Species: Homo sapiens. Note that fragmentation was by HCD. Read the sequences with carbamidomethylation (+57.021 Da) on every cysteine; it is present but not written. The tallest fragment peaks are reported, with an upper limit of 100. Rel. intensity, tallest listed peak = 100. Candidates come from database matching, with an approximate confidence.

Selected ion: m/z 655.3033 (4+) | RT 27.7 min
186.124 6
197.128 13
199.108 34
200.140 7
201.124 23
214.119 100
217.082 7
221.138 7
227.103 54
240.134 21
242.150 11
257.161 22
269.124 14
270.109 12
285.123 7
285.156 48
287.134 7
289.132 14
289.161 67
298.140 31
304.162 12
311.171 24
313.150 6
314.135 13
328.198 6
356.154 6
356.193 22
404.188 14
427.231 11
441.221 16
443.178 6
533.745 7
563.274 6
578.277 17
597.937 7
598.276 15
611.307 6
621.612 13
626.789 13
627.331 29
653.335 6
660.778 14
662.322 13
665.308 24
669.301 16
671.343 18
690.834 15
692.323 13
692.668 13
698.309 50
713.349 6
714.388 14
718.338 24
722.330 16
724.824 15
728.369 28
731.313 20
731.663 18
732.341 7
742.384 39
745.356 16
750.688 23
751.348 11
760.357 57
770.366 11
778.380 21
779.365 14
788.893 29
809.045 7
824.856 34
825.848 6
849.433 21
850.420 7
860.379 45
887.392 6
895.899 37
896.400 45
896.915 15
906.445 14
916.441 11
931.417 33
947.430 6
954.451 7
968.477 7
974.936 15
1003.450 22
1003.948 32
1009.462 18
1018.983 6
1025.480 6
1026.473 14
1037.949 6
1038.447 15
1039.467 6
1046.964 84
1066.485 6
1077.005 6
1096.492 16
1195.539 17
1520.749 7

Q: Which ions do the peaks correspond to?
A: 214.119 (b3), 1046.964 (y20 2+), 289.161 (y3), 698.309 (y20 3+), 285.156 (b4), 860.379 (y15 2+), 896.400 (y16 2+ 13C), 895.899 (y16 2+), 824.856 (y14 2+), 931.417 (y17 2+), 1003.948 (y19 2+ 13C), 1003.450 (y19 2+), 257.161 (a4), 356.193 (b5), 669.301 (y19 3+), 1096.492 (y21 2+), 974.936 (y18 2+), 724.824 (y12 2+), 1038.447 (y20-NH3 2+), 660.778 (y11 2+), 404.188 (y4), 427.231 (b6), 242.150 (internal AAV), 916.441 (y8), 287.134 (internal GSAA), 1037.949 (y20-H2O 2+), 328.198 (a5), 887.392 (y16-NH3 2+), 186.124 (a3)

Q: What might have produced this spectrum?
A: AAAAAAVSGSAAAEAKECDRPCVN[Deamidated]GGR
Confidence: almost certain, 99%
Other candidates: none

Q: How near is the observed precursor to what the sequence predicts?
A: Theoretical m/z 655.3066; mass error -5.0 ppm.

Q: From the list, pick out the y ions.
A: y3, y4, y8, y11, y12, y14, y15, y16, y17, y18, y19, y20 and y21.